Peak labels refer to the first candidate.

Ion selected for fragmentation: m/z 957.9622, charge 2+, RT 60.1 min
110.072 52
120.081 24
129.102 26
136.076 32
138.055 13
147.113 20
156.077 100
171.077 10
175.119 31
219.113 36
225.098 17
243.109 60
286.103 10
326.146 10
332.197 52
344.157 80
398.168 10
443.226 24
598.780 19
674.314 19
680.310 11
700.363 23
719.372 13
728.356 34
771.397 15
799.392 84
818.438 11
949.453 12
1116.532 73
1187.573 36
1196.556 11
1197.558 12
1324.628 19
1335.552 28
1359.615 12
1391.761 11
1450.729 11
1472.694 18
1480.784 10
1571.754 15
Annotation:
156.077  y1 +H
243.109  y2 +S
344.157  y3 +T
443.226  y4 +V
719.372  y6 +YL
1116.532  y10
1187.573  y11 +A
1324.628  y12 +H
219.113  b2 +AF
332.197  b3 +L
728.356  b6 +MQH
799.392  b7 +A
1196.556  b11
598.780  b11++
1359.615  b12 +Y
680.310  b12++
1472.694  b13 +L
1571.754  b14 +V
225.098  y2-H2O
326.146  y3-H2O
700.363  a6
771.397  a7
949.453  precursor-NH3++
398.168  internal-PAND
674.314  internal-PANDYL
110.072  immonium H
120.081  immonium F
136.076  immonium Y
1197.558  b11 M+1
Proposed peptide: AFLMQHAPANDYLVTSH - near certain, 99%
Precursor mass error: +0.2 ppm | Matched intensity: 84% | Bonds covered: 11 of 16 | Source protein: Lon protease homolog, mitochondrial (LONP1, P36776) | Location: 823-839 | Measured neutral mass: 1913.910 Da | Stretches of unproven order: A1-F2, M4-Q5, P8-D11

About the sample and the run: Organism of origin: Homo sapiens. Fragmentation was carried out by HCD.